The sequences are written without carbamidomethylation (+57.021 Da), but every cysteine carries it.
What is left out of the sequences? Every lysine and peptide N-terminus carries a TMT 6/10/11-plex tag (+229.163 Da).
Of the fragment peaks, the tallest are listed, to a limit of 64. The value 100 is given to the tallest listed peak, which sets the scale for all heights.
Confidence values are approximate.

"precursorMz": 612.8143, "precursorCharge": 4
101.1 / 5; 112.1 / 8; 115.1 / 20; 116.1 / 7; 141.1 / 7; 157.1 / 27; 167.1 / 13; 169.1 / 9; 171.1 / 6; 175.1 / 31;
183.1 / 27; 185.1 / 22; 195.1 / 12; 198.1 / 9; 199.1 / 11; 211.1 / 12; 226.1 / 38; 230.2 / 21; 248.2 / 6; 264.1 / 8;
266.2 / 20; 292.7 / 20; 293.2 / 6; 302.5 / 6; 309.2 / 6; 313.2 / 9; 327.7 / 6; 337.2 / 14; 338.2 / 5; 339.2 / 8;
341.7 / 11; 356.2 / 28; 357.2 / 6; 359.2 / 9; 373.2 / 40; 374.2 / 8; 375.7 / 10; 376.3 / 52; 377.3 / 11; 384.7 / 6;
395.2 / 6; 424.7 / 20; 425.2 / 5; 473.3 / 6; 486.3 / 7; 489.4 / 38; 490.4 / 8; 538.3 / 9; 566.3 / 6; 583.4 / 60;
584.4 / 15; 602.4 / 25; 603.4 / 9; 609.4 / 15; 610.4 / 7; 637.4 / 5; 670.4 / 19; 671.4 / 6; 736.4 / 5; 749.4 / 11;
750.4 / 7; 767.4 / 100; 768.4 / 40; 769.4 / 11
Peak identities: 157.1 y1-H2O, 175.1 y1, 292.7 b3-H3PO4++ or y5++, 341.7 b3++ or b4-H3PO4++, 356.2 y3-NH3, 357.2 y3-NH3 M+1, 359.2 b1, 373.2 y3, 374.2 y3 M+1, 424.7 b5-H3PO4++ or b9-H3PO4+++, 473.3 b6-H3PO4++, 486.3 y4, 566.3 y5-NH3, 583.4 y5, 670.4 y6, 671.4 y6 M+1, 749.4 y7-H2O, 767.4 y7, 768.4 y7 M+1
Putative IDs:
#1 ERS[Phospho]PS[Phospho]PLRGNVVPSPLPTR 98%
Modifications: phosphorylation on S3 and phosphorylation on S5; Molecular formula: C97[13C]4H173N30[15N]O35P2; Monoisotopic mass: 2447.2290 Da; Mass error: -0.4 ppm; Cleavages seen: 7 of 18; Precursor neutral mass: 2447.228 Da; Order taken from the database: R2-V12, P17-T18

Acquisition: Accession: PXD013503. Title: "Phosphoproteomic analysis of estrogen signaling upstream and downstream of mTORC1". The sample was prepared from Homo sapiens. Acquired on Q Exactive. Fragments were measured at unit resolution, so match them within 0.5 m/z.